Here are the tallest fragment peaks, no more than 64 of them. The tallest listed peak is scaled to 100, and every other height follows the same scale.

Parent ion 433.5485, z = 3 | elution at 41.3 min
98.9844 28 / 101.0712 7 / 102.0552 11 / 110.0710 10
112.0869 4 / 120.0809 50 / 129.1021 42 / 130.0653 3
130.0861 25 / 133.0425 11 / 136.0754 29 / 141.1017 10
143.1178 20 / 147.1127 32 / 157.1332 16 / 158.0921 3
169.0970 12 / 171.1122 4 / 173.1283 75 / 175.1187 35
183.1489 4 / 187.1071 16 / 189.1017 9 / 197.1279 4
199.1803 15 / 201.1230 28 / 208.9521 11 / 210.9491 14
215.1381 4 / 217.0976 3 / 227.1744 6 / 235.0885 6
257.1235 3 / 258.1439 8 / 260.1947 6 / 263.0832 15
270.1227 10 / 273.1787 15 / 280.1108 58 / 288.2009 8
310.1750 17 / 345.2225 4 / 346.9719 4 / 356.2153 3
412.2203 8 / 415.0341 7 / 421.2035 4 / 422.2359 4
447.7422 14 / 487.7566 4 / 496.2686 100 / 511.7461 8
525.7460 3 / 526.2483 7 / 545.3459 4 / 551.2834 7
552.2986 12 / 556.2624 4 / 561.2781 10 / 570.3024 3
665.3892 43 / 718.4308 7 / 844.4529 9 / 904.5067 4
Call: C(+57.02)FPAYDTLRR (98%)
Mods: carbamidomethylation on C1; Elemental formula: C57H87N17O16S; Share of listed intensity explained: 35%; Bonds covered: 5 of 9; Protein: Trans-1,2-dihydrobenzene-1,2-diol dehydrogenase (100117805, A0A7M7G8Z9); Position in protein: 128-137; Organism: Nasonia vitripennis
Peak identities: 112.09 (immonium R-NH3), 120.08 (immonium F), 133.04 (a1), 136.08 (immonium Y), 158.09 (y1-NH3), 175.12 (y1), 273.18 (y4 2+), 280.11 (a2), 412.22 (y6 2+), 447.74 (y7 2+), 487.76 (y8-NH3 2+), 496.27 (y8 2+), 545.35 (y4)

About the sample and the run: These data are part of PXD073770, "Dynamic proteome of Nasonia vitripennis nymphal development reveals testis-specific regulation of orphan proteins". Organism: Nasonia vitripennis. Protein digestion was performed with trypsin. Spectrometer: Q Exactive HF.